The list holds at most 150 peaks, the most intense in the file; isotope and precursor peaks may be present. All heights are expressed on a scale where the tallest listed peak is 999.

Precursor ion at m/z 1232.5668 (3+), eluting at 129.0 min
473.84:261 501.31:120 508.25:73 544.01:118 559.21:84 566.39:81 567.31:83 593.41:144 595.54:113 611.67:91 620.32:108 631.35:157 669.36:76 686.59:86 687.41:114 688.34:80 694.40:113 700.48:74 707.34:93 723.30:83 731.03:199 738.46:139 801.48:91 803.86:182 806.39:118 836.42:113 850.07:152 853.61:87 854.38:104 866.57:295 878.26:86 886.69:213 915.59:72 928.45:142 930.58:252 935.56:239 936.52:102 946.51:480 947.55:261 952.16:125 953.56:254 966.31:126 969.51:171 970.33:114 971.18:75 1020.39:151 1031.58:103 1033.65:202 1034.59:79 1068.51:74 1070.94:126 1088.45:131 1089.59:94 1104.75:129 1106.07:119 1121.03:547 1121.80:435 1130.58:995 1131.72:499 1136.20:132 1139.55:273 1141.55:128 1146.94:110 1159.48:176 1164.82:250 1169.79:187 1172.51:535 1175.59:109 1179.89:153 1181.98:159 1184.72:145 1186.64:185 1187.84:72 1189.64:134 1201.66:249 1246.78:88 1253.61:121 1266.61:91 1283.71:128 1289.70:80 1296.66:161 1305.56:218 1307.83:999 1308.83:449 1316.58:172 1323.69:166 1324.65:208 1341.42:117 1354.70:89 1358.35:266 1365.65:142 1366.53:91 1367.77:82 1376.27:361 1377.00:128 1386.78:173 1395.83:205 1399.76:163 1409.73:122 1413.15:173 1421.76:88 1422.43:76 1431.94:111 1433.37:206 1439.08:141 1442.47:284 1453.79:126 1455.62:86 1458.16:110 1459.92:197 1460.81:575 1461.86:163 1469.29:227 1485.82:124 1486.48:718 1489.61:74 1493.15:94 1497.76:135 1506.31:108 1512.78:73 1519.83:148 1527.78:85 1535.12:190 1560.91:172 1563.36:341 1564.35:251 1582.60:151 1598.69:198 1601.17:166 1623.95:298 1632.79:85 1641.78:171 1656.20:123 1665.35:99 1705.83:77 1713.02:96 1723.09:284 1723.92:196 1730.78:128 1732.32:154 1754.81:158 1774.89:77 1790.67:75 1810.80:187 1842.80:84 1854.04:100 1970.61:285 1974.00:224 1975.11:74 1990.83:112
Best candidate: SVYFDLEDLGNTTGQW(diox)DVYGSDAPSPYNPLQSK, probability 35%
Measured neutral mass: 3694.679 Da
Peak identities:
1307.83 → y24++
1130.58 → y10+
1486.48 → y27++
1460.81 → y14+
1121.03 → y20++
1131.72 → y10+ 13C
946.51 → y8+
1623.95 → y15+
1723.09 → y16+ or b31-H2O++
1139.55 → b10+
947.55 → y8+ 13C
1201.66 → y11+
1974.00 → b17+
1033.65 → y9+
1316.58 → y12+
969.51 → b8+
1461.86 → y14+ 13C
1283.71 → b23++
1253.61 → b11+
970.33 → b8+ 13C
836.42 → b7-H2O+
854.38 → b7+
1354.70 → b12+
1421.76 → y26++
686.59 → y6+
1455.62 → b13+
1034.59 → y9+ 13C
1705.83 → y16-NH3+
669.36 → y6-NH3+
1975.11 → b17+ 13C
1512.78 → b14+

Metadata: This sample is of Arabidopsis thaliana origin. Sample conditions: strain: Col-0; material: whole seedlings; genotype: wild type; treatment: GFP-Trap pull-down; time: 2 weeks; medium: half-strength MS agar; extract: GFP-Trap co-immunoprecipitate, in-gel trypsin digest. Proteins were cut into peptides with trypsin. Setup: LTQ Orbitrap Velos, CID. Expect fragment mass errors of up to 0.5 m/z.